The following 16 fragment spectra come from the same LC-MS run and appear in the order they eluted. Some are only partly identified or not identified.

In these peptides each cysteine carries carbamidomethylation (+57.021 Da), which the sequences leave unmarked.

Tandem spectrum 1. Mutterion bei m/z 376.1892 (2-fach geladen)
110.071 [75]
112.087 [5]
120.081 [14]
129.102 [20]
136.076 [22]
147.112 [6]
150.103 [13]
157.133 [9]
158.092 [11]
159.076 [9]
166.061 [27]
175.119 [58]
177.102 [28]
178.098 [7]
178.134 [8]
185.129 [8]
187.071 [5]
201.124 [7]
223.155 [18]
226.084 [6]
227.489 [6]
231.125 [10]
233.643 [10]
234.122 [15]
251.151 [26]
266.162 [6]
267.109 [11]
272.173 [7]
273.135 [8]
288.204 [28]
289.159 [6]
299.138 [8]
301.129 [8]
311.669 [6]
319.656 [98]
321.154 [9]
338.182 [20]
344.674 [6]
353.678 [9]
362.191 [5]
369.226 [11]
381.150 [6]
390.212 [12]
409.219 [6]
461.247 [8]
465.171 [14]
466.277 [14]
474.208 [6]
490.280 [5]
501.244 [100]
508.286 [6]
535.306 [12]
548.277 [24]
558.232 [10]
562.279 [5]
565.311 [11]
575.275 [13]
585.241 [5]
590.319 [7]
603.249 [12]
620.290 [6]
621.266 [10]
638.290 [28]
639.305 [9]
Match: GEGVAYR
Match confidence: 0.85
Residues the ladder does not order: G1-E2
Assigned peaks:
110.071 [75] <n/a>
112.087 [5] <imm(R-NH3)>
120.081 [14] <n/a>
129.102 [20] <n/a>
136.076 [22] <imm(Y)>
147.112 [6] <n/a>
150.103 [13] <n/a>
157.133 [9] <n/a>
158.092 [11] <y1-NH3+>
159.076 [9] <a2+>
166.061 [27] <n/a>
175.119 [58] <y1+>
177.102 [28] <n/a>
178.098 [7] <n/a>
178.134 [8] <n/a>
185.129 [8] <n/a>
187.071 [5] <b2+>
201.124 [7] <n/a>
223.155 [18] <n/a>
226.084 [6] <b3-H2O+>
227.489 [6] <n/a>
231.125 [10] <n/a>
233.643 [10] <n/a>
234.122 [15] <n/a>
251.151 [26] <n/a>
266.162 [6] <n/a>
267.109 [11] <n/a>
272.173 [7] <n/a>
273.135 [8] <n/a>
288.204 [28] <n/a>
289.159 [6] <n/a>
299.138 [8] <n/a>
301.129 [8] <n/a>
311.669 [6] <n/a>
319.656 [98] <n/a>
321.154 [9] <y2-NH3+>
338.182 [20] <y2+>
344.674 [6] <n/a>
353.678 [9] <n/a>
362.191 [5] <n/a>
369.226 [11] <n/a>
381.150 [6] <n/a>
390.212 [12] <n/a>
409.219 [6] <y3+>
461.247 [8] <n/a>
465.171 [14] <n/a>
466.277 [14] <n/a>
474.208 [6] <n/a>
490.280 [5] <y4-H2O+>
501.244 [100] <n/a>
508.286 [6] <y4+>
535.306 [12] <n/a>
548.277 [24] <y5-NH3+>
558.232 [10] <n/a>
562.279 [5] <n/a>
565.311 [11] <y5+>
575.275 [13] <n/a>
585.241 [5] <n/a>
590.319 [7] <n/a>
603.249 [12] <n/a>
620.290 [6] <n/a>
621.266 [10] <n/a>
638.290 [28] <n/a>
639.305 [9] <n/a>

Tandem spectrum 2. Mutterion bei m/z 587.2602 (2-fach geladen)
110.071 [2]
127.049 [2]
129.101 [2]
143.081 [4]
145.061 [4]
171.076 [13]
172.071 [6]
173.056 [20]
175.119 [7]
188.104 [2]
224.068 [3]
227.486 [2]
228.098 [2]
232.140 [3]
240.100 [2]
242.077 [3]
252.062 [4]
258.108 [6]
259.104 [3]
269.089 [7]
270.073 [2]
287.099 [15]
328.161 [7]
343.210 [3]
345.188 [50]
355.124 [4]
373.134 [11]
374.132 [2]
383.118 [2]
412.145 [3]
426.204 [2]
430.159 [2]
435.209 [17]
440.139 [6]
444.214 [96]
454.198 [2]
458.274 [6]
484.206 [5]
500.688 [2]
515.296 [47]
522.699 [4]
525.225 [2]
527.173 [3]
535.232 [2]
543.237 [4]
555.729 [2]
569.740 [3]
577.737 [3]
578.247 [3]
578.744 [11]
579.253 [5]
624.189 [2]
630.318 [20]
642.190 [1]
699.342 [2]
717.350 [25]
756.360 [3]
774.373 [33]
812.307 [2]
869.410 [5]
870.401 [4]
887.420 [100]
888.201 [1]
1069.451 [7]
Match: no peptide assigned

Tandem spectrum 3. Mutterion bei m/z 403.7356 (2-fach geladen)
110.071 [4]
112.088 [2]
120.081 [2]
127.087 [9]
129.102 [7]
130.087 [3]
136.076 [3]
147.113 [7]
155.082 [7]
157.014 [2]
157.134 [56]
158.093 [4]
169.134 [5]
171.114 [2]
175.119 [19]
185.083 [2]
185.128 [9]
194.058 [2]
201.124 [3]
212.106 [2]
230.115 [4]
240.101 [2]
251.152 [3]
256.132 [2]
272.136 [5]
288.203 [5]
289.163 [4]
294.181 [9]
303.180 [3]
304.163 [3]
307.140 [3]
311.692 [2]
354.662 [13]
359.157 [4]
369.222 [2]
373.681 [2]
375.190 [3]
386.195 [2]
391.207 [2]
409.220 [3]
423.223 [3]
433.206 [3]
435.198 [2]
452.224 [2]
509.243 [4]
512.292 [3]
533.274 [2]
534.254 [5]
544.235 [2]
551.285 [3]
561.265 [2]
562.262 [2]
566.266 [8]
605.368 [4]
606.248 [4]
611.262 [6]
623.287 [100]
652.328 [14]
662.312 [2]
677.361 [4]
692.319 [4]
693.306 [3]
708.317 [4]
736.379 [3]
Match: no peptide assigned

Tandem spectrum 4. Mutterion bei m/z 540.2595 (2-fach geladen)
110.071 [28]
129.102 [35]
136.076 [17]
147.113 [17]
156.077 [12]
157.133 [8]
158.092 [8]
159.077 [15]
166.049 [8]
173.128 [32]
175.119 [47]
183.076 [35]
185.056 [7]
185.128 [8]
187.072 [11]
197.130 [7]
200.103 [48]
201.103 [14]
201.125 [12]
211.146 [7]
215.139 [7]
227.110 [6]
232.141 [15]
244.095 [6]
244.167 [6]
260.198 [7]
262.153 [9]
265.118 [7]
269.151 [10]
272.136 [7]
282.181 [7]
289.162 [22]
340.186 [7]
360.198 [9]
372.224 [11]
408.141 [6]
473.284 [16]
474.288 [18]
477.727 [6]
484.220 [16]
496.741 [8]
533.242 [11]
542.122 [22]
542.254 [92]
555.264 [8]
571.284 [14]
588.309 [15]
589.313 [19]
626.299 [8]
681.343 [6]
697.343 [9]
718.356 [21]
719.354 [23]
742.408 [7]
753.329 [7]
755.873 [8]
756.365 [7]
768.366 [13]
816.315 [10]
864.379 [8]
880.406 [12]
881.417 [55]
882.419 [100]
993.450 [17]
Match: AQYEDIANR
Match confidence: 0.95
Residues the ladder does not order: A1-Q2, Y3-E4
Assigned peaks:
110.071 [28] <n/a>
129.102 [35] <n/a>
136.076 [17] <imm(Y)>
147.113 [17] <n/a>
156.077 [12] <n/a>
157.133 [8] <n/a>
158.092 [8] <y1-NH3+>
159.077 [15] <n/a>
166.049 [8] <n/a>
173.128 [32] <n/a>
175.119 [47] <y1+>
183.076 [35] <b2-NH3+>
185.056 [7] <n/a>
185.128 [8] <n/a>
187.072 [11] <n/a>
197.130 [7] <n/a>
200.103 [48] <b2+>
201.103 [14] <n/a>
201.125 [12] <n/a>
211.146 [7] <n/a>
215.139 [7] <n/a>
227.110 [6] <n/a>
232.141 [15] <n/a>
244.095 [6] <n/a>
244.167 [6] <n/a>
260.198 [7] <n/a>
262.153 [9] <n/a>
265.118 [7] <n/a>
269.151 [10] <n/a>
272.136 [7] <y2-NH3+>
282.181 [7] <n/a>
289.162 [22] <y2+>
340.186 [7] <n/a>
360.198 [9] <y3+>
372.224 [11] <n/a>
408.141 [6] <internal-YED>
473.284 [16] <y4+>
474.288 [18] <n/a>
477.727 [6] <n/a>
484.220 [16] <n/a>
496.741 [8] <n/a>
533.242 [11] <n/a>
542.122 [22] <n/a>
542.254 [92] <n/a>
555.264 [8] <n/a>
571.284 [14] <y5-NH3+>
588.309 [15] <y5+>
589.313 [19] <n/a>
626.299 [8] <n/a>
681.343 [6] <n/a>
697.343 [9] <n/a>
718.356 [21] <n/a>
719.354 [23] <n/a>
742.408 [7] <n/a>
753.329 [7] <n/a>
755.873 [8] <n/a>
756.365 [7] <n/a>
768.366 [13] <n/a>
816.315 [10] <n/a>
864.379 [8] <n/a>
880.406 [12] <y7+>
881.417 [55] <n/a>
882.419 [100] <n/a>
993.450 [17] <n/a>

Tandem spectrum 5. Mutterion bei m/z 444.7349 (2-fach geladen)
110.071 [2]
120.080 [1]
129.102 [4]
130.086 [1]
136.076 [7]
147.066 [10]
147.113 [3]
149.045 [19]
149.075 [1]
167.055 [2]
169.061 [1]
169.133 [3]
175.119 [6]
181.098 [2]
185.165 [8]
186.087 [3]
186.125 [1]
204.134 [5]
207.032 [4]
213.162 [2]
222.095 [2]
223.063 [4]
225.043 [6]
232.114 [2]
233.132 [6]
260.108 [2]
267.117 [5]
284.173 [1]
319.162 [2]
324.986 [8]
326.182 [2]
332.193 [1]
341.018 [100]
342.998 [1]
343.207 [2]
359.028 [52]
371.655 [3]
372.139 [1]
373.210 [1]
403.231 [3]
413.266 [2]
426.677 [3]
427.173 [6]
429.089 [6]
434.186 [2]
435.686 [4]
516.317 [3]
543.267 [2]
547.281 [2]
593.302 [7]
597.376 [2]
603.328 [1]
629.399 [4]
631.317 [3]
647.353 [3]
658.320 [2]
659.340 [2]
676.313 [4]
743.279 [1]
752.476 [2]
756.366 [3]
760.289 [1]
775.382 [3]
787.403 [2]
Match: IGDTPMVR
Match confidence: 0.35
Alternatives: IYHRDGK (0.05)
Another sequence also explains some of the peaks.
Assigned peaks, assuming the first:
110.071 [2] <n/a>
120.080 [1] <n/a>
129.102 [4] <n/a>
130.086 [1] <n/a>
136.076 [7] <n/a>
147.066 [10] <n/a>
147.113 [3] <n/a>
149.045 [19] <n/a>
149.075 [1] <n/a>
167.055 [2] <n/a>
169.061 [1] <n/a>
169.133 [3] <n/a>
175.119 [6] <y1+>
181.098 [2] <n/a>
185.165 [8] <n/a>
186.087 [3] <n/a>
186.125 [1] <n/a>
204.134 [5] <n/a>
207.032 [4] <n/a>
213.162 [2] <n/a>
222.095 [2] <n/a>
223.063 [4] <n/a>
225.043 [6] <n/a>
232.114 [2] <n/a>
233.132 [6] <n/a>
260.108 [2] <n/a>
267.117 [5] <n/a>
284.173 [1] <n/a>
319.162 [2] <n/a>
324.986 [8] <n/a>
326.182 [2] <n/a>
332.193 [1] <n/a>
341.018 [100] <n/a>
342.998 [1] <n/a>
343.207 [2] <n/a>
359.028 [52] <n/a>
371.655 [3] <n/a>
372.139 [1] <n/a>
373.210 [1] <n/a>
403.231 [3] <n/a>
413.266 [2] <n/a>
426.677 [3] <n/a>
427.173 [6] <n/a>
429.089 [6] <n/a>
434.186 [2] <n/a>
435.686 [4] <n/a>
516.317 [3] <n/a>
543.267 [2] <n/a>
547.281 [2] <n/a>
593.302 [7] <n/a>
597.376 [2] <n/a>
603.328 [1] <y5+>
629.399 [4] <n/a>
631.317 [3] <n/a>
647.353 [3] <n/a>
658.320 [2] <n/a>
659.340 [2] <n/a>
676.313 [4] <n/a>
743.279 [1] <n/a>
752.476 [2] <n/a>
756.366 [3] <n/a>
760.289 [1] <n/a>
775.382 [3] <y7+>
787.403 [2] <n/a>

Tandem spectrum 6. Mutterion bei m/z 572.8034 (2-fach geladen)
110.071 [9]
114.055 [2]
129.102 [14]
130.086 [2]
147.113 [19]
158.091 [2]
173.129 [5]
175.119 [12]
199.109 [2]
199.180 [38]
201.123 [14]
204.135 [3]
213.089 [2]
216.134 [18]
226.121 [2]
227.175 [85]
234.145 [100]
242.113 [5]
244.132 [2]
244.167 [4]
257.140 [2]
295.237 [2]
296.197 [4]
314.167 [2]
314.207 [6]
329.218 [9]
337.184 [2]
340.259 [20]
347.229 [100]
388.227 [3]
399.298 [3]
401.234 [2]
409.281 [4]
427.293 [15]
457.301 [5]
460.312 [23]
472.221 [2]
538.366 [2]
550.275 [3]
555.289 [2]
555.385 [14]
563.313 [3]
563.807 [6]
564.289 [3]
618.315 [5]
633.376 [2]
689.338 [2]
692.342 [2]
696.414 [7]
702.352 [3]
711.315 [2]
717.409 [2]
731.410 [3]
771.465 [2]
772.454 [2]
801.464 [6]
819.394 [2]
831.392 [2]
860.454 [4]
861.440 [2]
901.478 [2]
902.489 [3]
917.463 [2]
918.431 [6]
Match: LLSEGADVNAR
Match confidence: 0.30
Assigned peaks:
110.071 [9] <n/a>
114.055 [2] <n/a>
129.102 [14] <n/a>
130.086 [2] <n/a>
147.113 [19] <n/a>
158.091 [2] <y1-NH3+>
173.129 [5] <n/a>
175.119 [12] <y1+>
199.109 [2] <n/a>
199.180 [38] <a2+>
201.123 [14] <n/a>
204.135 [3] <n/a>
213.089 [2] <n/a>
216.134 [18] <n/a>
226.121 [2] <n/a>
227.175 [85] <b2+>
234.145 [100] <n/a>
242.113 [5] <n/a>
244.132 [2] <n/a>
244.167 [4] <n/a>
257.140 [2] <n/a>
295.237 [2] <n/a>
296.197 [4] <b3-H2O+>
314.167 [2] <y6-H2O++>
314.207 [6] <b3+>
329.218 [9] <n/a>
337.184 [2] <n/a>
340.259 [20] <n/a>
347.229 [100] <n/a>
388.227 [3] <n/a>
399.298 [3] <n/a>
401.234 [2] <n/a>
409.281 [4] <n/a>
427.293 [15] <n/a>
457.301 [5] <n/a>
460.312 [23] <n/a>
472.221 [2] <n/a>
538.366 [2] <n/a>
550.275 [3] <n/a>
555.289 [2] <n/a>
555.385 [14] <n/a>
563.313 [3] <n/a>
563.807 [6] <n/a>
564.289 [3] <parent-NH3++>
618.315 [5] <n/a>
633.376 [2] <n/a>
689.338 [2] <n/a>
692.342 [2] <n/a>
696.414 [7] <n/a>
702.352 [3] <y7+>
711.315 [2] <n/a>
717.409 [2] <n/a>
731.410 [3] <n/a>
771.465 [2] <n/a>
772.454 [2] <n/a>
801.464 [6] <n/a>
819.394 [2] <n/a>
831.392 [2] <y8+>
860.454 [4] <n/a>
861.440 [2] <n/a>
901.478 [2] <n/a>
902.489 [3] <n/a>
917.463 [2] <n/a>
918.431 [6] <y9+>

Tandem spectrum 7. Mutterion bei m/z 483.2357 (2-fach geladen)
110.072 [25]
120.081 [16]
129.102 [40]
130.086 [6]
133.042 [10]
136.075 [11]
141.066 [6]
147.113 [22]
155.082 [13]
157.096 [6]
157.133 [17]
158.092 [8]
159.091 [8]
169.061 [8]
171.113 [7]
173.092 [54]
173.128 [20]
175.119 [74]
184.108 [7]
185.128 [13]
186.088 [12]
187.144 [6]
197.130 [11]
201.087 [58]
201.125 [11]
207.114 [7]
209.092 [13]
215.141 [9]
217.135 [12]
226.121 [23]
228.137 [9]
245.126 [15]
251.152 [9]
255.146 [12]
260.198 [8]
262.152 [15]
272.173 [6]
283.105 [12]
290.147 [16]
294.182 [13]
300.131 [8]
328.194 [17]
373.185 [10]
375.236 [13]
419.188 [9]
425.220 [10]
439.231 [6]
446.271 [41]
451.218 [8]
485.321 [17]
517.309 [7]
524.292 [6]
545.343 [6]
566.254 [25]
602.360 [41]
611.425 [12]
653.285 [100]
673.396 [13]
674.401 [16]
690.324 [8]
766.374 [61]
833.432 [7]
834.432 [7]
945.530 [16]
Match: unknown

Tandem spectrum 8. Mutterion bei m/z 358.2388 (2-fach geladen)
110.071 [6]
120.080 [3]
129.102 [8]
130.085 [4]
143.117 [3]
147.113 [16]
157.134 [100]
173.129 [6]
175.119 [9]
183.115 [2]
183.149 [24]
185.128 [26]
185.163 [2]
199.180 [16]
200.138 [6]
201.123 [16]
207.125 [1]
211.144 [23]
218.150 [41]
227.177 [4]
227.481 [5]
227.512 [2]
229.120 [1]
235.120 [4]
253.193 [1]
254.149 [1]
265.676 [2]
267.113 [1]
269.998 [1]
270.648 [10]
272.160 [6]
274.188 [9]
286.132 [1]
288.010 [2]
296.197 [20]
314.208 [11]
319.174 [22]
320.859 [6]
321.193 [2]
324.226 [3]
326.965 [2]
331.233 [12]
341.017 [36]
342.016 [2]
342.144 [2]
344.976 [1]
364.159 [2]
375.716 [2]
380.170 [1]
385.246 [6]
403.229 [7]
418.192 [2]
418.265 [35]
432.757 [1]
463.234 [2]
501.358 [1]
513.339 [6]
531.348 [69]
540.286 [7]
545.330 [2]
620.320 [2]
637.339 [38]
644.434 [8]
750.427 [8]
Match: ALLSLAK
Match confidence: 0.95
Residues the ladder does not order: none
Assigned peaks:
110.071 [6] <n/a>
120.080 [3] <n/a>
129.102 [8] <y1-H2O+>
130.085 [4] <y1-NH3+>
143.117 [3] <n/a>
147.113 [16] <y1+>
157.134 [100] <a2+>
173.129 [6] <n/a>
175.119 [9] <n/a>
183.115 [2] <n/a>
183.149 [24] <n/a>
185.128 [26] <b2+>
185.163 [2] <n/a>
199.180 [16] <internal-LL-CO>
200.138 [6] <y2-H2O+>
201.123 [16] <y2-NH3+>
207.125 [1] <n/a>
211.144 [23] <n/a>
218.150 [41] <y2+>
227.177 [4] <internal-LL>
227.481 [5] <n/a>
227.512 [2] <n/a>
229.120 [1] <n/a>
235.120 [4] <n/a>
253.193 [1] <n/a>
254.149 [1] <internal-SLA-H2O>
265.676 [2] <n/a>
267.113 [1] <n/a>
269.998 [1] <n/a>
270.648 [10] <n/a>
272.160 [6] <internal-SLA>
274.188 [9] <n/a>
286.132 [1] <n/a>
288.010 [2] <n/a>
296.197 [20] <n/a>
314.208 [11] <y3-NH3+>
319.174 [22] <n/a>
320.859 [6] <n/a>
321.193 [2] <n/a>
324.226 [3] <n/a>
326.965 [2] <n/a>
331.233 [12] <y3+>
341.017 [36] <n/a>
342.016 [2] <n/a>
342.144 [2] <n/a>
344.976 [1] <n/a>
364.159 [2] <n/a>
375.716 [2] <n/a>
380.170 [1] <n/a>
385.246 [6] <b4+>
403.229 [7] <n/a>
418.192 [2] <n/a>
418.265 [35] <y4+>
432.757 [1] <n/a>
463.234 [2] <n/a>
501.358 [1] <n/a>
513.339 [6] <y5-H2O+>
531.348 [69] <y5+>
540.286 [7] <n/a>
545.330 [2] <n/a>
620.320 [2] <n/a>
637.339 [38] <n/a>
644.434 [8] <y6+>
750.427 [8] <n/a>

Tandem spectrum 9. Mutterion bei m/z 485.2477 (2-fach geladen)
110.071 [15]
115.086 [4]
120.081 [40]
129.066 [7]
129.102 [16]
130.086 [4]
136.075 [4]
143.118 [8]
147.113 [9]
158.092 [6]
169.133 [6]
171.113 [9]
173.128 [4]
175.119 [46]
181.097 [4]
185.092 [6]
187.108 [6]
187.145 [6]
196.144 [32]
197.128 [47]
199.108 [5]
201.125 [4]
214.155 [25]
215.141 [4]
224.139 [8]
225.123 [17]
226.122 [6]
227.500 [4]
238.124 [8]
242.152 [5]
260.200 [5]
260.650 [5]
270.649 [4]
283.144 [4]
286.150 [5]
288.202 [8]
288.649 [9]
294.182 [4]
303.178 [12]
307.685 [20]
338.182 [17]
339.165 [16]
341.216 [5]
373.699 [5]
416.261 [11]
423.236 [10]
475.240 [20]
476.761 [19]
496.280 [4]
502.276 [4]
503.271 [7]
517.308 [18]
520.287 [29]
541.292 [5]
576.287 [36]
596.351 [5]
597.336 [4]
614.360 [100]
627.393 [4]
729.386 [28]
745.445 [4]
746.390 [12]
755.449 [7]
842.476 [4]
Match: not identified

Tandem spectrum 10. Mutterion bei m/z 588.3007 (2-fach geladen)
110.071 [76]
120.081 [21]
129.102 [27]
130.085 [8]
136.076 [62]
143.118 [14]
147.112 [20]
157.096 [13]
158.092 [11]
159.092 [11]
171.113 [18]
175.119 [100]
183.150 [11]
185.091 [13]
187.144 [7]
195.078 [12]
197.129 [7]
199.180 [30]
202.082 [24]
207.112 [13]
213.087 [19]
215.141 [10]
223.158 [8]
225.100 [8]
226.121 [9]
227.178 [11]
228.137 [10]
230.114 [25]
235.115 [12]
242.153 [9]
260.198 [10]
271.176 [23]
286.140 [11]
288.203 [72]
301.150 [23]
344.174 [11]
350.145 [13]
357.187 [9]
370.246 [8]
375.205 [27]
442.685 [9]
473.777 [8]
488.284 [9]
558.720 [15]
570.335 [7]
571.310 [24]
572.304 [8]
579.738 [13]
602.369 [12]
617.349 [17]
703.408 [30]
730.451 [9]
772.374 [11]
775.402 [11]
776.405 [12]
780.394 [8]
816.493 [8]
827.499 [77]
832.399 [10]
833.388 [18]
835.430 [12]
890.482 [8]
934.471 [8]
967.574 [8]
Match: unassigned

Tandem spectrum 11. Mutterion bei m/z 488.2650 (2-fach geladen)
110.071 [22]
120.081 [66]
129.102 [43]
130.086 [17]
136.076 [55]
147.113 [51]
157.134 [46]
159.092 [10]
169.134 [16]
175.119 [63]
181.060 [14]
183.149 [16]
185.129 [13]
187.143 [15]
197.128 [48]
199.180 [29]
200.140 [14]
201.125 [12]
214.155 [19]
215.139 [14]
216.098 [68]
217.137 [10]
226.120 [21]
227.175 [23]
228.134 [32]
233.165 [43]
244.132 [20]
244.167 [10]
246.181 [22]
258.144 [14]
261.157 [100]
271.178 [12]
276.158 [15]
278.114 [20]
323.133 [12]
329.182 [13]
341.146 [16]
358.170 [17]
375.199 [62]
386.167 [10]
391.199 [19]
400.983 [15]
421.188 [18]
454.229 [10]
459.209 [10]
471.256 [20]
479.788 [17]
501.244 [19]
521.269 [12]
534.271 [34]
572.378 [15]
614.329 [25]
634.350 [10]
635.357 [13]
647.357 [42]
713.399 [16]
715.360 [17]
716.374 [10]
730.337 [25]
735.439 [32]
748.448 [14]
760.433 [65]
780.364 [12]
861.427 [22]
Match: SQLLIMDR
Match confidence: 0.75
Assigned peaks:
110.071 [22] <n/a>
120.081 [66] <n/a>
129.102 [43] <n/a>
130.086 [17] <n/a>
136.076 [55] <n/a>
147.113 [51] <n/a>
157.134 [46] <n/a>
159.092 [10] <n/a>
169.134 [16] <n/a>
175.119 [63] <y1+>
181.060 [14] <n/a>
183.149 [16] <n/a>
185.129 [13] <n/a>
187.143 [15] <n/a>
197.128 [48] <n/a>
199.180 [29] <n/a>
200.140 [14] <n/a>
201.125 [12] <n/a>
214.155 [19] <n/a>
215.139 [14] <n/a>
216.098 [68] <b2+>
217.137 [10] <n/a>
226.120 [21] <n/a>
227.175 [23] <n/a>
228.134 [32] <n/a>
233.165 [43] <n/a>
244.132 [20] <n/a>
244.167 [10] <n/a>
246.181 [22] <n/a>
258.144 [14] <n/a>
261.157 [100] <n/a>
271.178 [12] <n/a>
276.158 [15] <n/a>
278.114 [20] <n/a>
323.133 [12] <n/a>
329.182 [13] <b3+>
341.146 [16] <n/a>
358.170 [17] <n/a>
375.199 [62] <n/a>
386.167 [10] <n/a>
391.199 [19] <n/a>
400.983 [15] <n/a>
421.188 [18] <y3+>
454.229 [10] <n/a>
459.209 [10] <n/a>
471.256 [20] <n/a>
479.788 [17] <n/a>
501.244 [19] <n/a>
521.269 [12] <n/a>
534.271 [34] <y4+>
572.378 [15] <n/a>
614.329 [25] <n/a>
634.350 [10] <n/a>
635.357 [13] <n/a>
647.357 [42] <y5+>
713.399 [16] <n/a>
715.360 [17] <n/a>
716.374 [10] <n/a>
730.337 [25] <n/a>
735.439 [32] <n/a>
748.448 [14] <n/a>
760.433 [65] <y6+>
780.364 [12] <n/a>
861.427 [22] <n/a>

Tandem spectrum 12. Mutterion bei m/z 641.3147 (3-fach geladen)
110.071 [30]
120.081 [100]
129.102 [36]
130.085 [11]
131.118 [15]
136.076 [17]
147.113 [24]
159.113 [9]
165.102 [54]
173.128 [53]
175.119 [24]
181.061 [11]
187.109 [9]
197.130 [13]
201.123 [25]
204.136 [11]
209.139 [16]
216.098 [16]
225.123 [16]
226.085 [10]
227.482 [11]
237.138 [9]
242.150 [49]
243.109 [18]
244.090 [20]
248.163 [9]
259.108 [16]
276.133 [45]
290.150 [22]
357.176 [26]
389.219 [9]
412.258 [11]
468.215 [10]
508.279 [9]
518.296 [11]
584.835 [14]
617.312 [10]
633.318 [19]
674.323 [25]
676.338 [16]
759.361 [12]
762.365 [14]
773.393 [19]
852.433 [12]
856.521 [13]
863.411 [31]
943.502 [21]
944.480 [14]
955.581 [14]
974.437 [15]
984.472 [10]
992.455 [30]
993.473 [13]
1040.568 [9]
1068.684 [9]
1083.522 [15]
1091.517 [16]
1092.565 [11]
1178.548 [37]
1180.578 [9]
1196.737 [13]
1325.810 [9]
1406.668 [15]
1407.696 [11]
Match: unassigned

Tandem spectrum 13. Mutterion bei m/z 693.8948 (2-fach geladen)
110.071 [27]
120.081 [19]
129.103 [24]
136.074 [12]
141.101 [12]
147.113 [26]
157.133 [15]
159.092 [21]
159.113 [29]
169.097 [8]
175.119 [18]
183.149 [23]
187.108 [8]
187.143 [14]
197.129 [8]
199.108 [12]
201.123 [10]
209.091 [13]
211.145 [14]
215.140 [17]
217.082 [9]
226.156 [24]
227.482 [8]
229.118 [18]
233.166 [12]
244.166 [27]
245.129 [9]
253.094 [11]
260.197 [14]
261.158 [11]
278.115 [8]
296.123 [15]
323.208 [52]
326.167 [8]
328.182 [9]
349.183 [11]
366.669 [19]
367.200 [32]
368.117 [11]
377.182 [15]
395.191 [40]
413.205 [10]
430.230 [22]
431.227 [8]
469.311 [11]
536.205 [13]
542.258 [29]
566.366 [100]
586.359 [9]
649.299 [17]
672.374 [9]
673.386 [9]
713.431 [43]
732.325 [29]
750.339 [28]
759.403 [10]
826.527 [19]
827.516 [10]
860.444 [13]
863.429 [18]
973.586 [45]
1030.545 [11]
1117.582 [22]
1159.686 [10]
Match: none found

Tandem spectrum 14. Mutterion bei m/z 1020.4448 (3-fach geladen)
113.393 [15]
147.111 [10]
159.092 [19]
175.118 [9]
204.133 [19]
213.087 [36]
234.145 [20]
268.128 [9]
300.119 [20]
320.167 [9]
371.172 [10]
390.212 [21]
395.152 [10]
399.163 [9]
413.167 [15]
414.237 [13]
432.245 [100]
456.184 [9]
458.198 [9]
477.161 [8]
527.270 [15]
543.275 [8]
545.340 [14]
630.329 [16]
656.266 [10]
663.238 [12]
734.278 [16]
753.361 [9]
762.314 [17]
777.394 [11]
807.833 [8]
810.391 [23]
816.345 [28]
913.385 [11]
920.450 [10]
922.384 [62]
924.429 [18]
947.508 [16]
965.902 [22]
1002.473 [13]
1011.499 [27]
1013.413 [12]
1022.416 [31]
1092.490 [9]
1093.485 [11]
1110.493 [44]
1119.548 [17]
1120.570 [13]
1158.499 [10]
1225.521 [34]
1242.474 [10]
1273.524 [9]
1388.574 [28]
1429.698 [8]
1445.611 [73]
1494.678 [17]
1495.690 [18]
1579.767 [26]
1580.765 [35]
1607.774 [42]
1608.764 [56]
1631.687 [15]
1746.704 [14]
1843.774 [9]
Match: none found

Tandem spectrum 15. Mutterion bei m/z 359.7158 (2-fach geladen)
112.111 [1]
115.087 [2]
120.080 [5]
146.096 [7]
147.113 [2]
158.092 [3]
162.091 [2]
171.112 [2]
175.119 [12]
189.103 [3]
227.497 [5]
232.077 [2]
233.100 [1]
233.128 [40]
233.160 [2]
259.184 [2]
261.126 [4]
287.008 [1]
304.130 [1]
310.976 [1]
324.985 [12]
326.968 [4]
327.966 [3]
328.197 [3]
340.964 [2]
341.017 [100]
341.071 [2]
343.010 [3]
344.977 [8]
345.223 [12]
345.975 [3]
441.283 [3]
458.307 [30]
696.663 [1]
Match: unknown

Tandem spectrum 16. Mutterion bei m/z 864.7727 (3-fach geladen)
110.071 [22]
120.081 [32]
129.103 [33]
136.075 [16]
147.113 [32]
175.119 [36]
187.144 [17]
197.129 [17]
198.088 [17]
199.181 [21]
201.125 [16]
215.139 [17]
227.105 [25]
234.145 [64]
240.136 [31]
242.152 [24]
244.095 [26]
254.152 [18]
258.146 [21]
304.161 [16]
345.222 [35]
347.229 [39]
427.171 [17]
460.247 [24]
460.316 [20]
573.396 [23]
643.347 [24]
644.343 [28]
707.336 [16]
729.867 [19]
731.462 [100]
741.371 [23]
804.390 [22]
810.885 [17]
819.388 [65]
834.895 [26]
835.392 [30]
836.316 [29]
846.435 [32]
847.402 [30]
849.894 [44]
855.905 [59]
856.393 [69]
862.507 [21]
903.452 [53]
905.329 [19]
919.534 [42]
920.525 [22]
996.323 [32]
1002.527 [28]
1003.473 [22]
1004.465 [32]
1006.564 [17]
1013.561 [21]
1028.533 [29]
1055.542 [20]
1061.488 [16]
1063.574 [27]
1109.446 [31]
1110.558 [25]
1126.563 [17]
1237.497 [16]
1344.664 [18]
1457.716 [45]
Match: none found

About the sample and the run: Taxonomy: Bos taurus. Sample conditions: strain: Holstein; material: rumen epithelium. The peptides come from proteins digested with trypsin. Instrument and fragmentation method: Q Exactive HF, HCD.